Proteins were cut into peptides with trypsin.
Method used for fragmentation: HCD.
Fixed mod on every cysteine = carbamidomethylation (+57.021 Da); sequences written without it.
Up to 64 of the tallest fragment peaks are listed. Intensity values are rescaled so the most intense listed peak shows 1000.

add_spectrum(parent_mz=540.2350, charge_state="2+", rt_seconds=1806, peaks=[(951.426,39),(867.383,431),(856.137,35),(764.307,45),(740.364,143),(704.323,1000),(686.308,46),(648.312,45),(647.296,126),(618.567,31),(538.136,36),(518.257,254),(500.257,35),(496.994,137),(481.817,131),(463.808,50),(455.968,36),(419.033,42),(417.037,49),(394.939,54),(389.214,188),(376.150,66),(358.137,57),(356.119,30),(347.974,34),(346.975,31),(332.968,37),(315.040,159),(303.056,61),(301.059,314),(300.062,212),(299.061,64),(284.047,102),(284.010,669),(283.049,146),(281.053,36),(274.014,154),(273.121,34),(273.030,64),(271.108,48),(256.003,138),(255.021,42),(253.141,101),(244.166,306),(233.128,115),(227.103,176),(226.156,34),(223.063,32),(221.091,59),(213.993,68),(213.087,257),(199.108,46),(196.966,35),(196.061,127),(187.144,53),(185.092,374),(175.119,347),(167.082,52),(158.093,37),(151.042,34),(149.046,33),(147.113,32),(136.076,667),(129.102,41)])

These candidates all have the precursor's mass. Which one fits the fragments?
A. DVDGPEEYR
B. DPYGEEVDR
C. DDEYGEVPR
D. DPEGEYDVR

B.

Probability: 0.99
Identified fragments: 175.119 [y1] | 389.214 [y3] | 518.257 [y4] | 647.296 [y5] | 704.323 [y6] | 867.383 [y7] | 213.087 [b2] | 376.150 [b3] | 158.093 [y1-NH3] | 273.121 [y2-NH3] | 686.308 [y6-H2O] | 358.137 [b3-H2O] | 185.092 [a2] | 221.091 [internal YG] | 136.076 [imm Y]